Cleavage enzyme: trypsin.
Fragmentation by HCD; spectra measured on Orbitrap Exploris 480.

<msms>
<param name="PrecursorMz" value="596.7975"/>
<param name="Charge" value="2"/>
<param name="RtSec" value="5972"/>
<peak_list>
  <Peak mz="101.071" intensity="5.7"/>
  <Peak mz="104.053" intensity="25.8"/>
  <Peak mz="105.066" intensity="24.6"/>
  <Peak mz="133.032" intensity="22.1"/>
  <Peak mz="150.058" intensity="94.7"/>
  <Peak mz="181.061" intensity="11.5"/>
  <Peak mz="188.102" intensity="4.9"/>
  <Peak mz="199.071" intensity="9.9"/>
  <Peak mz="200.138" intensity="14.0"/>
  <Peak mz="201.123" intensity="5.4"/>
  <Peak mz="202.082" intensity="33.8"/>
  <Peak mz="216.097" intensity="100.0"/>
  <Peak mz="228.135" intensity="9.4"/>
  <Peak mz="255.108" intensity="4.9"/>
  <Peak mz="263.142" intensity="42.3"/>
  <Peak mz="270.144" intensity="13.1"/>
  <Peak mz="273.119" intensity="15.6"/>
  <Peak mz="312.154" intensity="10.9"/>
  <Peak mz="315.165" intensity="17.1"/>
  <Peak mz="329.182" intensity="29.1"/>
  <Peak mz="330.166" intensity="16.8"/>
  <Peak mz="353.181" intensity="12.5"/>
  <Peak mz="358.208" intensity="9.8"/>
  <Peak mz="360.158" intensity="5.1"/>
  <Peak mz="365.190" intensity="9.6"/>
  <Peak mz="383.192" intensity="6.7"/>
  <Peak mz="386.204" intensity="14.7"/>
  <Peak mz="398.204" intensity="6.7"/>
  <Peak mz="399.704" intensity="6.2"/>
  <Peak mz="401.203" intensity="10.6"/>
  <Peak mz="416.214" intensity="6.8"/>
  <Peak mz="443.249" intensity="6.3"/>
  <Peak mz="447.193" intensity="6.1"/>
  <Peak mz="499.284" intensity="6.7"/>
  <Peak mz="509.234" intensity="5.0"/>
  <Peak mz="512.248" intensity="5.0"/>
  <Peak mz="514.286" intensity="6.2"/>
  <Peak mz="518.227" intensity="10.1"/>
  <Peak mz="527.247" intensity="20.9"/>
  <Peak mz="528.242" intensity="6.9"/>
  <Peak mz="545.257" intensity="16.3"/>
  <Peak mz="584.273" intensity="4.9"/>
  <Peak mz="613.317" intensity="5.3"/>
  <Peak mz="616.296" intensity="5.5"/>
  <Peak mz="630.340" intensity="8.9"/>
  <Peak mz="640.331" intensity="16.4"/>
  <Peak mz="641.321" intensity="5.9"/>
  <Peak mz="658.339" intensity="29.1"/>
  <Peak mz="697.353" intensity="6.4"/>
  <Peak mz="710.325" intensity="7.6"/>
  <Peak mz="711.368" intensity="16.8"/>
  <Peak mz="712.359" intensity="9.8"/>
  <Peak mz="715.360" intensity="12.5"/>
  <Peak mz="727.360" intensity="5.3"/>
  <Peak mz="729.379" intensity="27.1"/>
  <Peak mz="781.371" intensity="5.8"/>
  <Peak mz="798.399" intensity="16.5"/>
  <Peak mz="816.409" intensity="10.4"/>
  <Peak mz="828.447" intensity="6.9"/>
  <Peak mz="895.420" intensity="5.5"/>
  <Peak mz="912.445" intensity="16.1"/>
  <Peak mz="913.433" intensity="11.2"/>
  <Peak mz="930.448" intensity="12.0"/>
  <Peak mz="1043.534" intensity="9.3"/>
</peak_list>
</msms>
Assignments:
216.097  b(2)
150.058  y(1)
263.142  y(2)
202.082  internal-SN
329.182  b(3)
658.339  b(6)
729.379  b(7)
104.053  M immonium
527.247  b(5)-18
315.165  internal-SNL
330.166  internal-LSE
711.368  b(7)-18
798.399  b(8)-18
640.331  b(6)-18
545.257  b(5)
912.445  b(9)-18
273.119  internal-ASN
386.204  internal-LASN
200.138  internal-NL-28
930.448  b(9)
913.433  b(9)-17
312.154  b(3)-17
401.203  internal-SELA
816.409  b(8)
518.227  y(5)-17
199.071  b(2)-17
228.135  internal-NL
1043.534  b(10)
416.214  b(4)
398.204  b(4)-18
443.249  internal-LSEL
447.193  y(4)-17
101.071  Q immonium
201.123  internal-LS
360.158  y(3)-17
255.108  internal-ASN-18
188.102  a(2)
Candidate peptides:
1. SQLSELASNLM	firm
Modified residues: none
Theoretical neutral mass: 1191.5805 Da
Mass error: -0.1 ppm
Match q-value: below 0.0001
Measured neutral mass: 1191.580 Da
Residues whose order the peaks leave open: S1-Q2